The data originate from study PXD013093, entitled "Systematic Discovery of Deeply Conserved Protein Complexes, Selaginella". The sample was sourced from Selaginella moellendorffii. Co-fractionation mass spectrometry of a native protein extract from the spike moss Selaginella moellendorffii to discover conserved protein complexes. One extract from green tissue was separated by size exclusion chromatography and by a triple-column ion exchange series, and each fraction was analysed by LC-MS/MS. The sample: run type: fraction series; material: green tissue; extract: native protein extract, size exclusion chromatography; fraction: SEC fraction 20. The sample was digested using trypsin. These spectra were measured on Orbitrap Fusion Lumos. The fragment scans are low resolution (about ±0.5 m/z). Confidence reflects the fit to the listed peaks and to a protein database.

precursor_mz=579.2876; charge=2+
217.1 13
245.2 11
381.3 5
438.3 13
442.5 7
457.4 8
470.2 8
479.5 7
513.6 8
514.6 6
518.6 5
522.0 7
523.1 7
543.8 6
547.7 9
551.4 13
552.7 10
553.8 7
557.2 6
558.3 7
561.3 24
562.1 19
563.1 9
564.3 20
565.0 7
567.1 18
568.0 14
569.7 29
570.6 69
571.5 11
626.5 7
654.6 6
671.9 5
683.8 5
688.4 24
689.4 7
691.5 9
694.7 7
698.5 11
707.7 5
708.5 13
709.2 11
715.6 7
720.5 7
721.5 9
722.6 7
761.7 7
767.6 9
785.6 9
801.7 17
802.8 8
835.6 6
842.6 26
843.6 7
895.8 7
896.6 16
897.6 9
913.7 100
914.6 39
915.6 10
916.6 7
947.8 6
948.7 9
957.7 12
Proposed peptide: MIAGSFIGSM(+15.99)K
P(correct): 99%
Modified residues: oxidation on M10
Calculated mass: 1156.5621 Da
Intensity explained: 45%
Bonds covered: 7 of 10
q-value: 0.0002
From protein: Cinnamyl alcohol dehydrogenase (CAD1-1, D8S6F1)
Organism: Selaginella moellendorffii
Residues whose order the peaks leave open: M1-I2, S9-K11
Fragment annotation: a2 (217.1); b2 (245.2); y3 (381.3); y4 (438.3); b5-H2O (442.5); y9(2+) (457.4); y5 (551.4); p-H2O(2+) (570.6); y6 (698.5); b7 (720.5); y7-H2O (767.6); y7 (785.6); y8 (842.6); y8 M+1 (843.6); y9-NH3 (896.6); y9-NH3 M+1 (897.6); y9 (913.7); y9 M+1 (914.6)